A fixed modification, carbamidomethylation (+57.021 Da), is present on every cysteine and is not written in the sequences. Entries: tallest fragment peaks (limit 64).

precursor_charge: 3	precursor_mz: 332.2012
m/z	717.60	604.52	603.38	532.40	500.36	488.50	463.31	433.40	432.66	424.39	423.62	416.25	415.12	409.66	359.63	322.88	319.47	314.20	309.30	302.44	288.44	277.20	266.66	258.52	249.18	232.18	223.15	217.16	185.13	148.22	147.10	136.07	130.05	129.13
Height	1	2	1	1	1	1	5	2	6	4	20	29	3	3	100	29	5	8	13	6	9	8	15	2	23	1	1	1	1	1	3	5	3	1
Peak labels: 249.18 [a2]; 266.66 [y4++]; 277.20 [b2]; 288.44 [b5++]; 359.63 [y6++]; 416.25 [y7++]; 463.31 [b4]; 532.40 [y4]
Call: YIADIQK(+8.01)K(+8.01) [possible, 55%]; anything else [possible, 45%]
Observed mass: 993.582 Da

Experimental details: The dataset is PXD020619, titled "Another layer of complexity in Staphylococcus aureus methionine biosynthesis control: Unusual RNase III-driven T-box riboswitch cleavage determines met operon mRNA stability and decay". Sample organism: Staphylococcus aureus subsp. aureus str. Newman. The sample: strain: Newman; material: cells; medium: chemically defined medium without methionine; treatment: methionine addition after methionine deprivation; dose: 10 mM methionine. Protease: trypsin. Fragment tolerance: 0.5 m/z.